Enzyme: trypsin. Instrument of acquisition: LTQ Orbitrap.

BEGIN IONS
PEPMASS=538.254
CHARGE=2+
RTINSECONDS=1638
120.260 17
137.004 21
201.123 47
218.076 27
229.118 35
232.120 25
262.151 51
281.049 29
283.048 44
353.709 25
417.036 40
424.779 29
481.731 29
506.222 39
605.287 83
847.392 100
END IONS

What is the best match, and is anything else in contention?
1. VENQVEDSR, 0.99

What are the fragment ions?
a2	201.123
b2	229.118
y2	262.151
y4	506.222
y5	605.287
y7	847.392

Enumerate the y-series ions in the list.
y2, y4, y5 and y7.

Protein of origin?
COP1-interacting protein 7 (CIP7, O80386), residues 624 to 632 (shared; other genes: 3).

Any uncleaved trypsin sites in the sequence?
None were missed.

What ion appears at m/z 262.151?
What appears at m/z 262.151 is y2, namely the last 2 residues (SR), charge 1+.